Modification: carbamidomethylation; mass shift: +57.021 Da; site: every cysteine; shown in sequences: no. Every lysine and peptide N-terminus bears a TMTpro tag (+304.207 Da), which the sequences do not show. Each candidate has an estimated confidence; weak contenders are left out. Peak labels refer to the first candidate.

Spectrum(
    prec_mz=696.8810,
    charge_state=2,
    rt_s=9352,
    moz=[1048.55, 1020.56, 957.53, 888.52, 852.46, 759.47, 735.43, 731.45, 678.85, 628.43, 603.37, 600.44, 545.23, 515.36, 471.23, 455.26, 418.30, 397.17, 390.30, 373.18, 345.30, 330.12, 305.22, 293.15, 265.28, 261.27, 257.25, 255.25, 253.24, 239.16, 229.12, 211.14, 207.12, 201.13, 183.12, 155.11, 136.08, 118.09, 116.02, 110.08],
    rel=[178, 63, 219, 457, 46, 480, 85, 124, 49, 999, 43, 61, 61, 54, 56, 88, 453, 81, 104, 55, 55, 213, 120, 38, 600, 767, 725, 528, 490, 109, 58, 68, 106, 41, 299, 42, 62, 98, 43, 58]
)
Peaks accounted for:
628.43 → b3
759.47 → b4
888.52 → b5
418.30 → b1
1048.55 → b6
305.22 → whole tag
390.30 → a1
118.09 → y1
600.44 → a3
229.12 → y2-NH3
471.23 → internal PLME
Call: LPLMECVQV
How sure: 0.99
Formula: C55[13C]7H106N12[15N]2O17S2
Monoisotopic mass: 1391.7477 Da
Precursor error: -0.2 ppm
Bond coverage: 6 of 8
Observed mass: 1391.747 Da
Residues whose order the peaks leave open: P2-L3, V7-Q8

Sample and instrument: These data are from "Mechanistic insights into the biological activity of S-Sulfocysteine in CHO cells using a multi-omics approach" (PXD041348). The sample was sourced from Cricetulus griseus. The sample: run type: fraction series; strain: CHO-K1 GS; material: cells; extract: tryptic peptides, high pH reversed-phase fraction; fraction: fraction 3. Proteolysis: trypsin. Source instrument: timsTOF Pro.